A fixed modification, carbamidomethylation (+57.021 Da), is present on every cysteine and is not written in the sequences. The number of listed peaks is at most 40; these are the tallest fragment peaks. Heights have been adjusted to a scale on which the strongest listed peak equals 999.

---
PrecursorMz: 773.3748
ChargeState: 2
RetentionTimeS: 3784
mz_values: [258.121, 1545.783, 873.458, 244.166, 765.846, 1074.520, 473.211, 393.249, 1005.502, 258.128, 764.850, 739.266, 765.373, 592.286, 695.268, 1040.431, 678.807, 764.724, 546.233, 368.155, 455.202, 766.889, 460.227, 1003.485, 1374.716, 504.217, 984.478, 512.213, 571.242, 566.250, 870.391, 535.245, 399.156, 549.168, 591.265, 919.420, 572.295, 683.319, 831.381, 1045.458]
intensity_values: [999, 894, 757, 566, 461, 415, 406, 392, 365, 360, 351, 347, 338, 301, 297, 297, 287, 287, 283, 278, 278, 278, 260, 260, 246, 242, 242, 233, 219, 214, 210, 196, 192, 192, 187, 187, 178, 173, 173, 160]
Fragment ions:
b2	258.121
y7	873.458
y2	244.166
b4	473.211
p-NH3 2+	764.850
y10-H2O 2+	592.286
b4-H2O	455.202
y8-H2O	984.478
Rank 1: WASQAEGYYVFPK (90%)
Monoisotopic mass: 1544.7300 Da
Precursor mass error: +3.3 ppm
Bonds covered: 4 of 12
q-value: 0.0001
Residues whose order the peaks leave open: W1-A2, S3-Q4, A5-E6, G7-F11, P12-K13

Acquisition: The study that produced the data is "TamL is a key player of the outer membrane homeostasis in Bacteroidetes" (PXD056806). Organism: Flavobacterium johnsoniae. The sample: medium: CYE medium. Digestion was done with trypsin. Measurements were performed with timsTOF Pro as the instrument.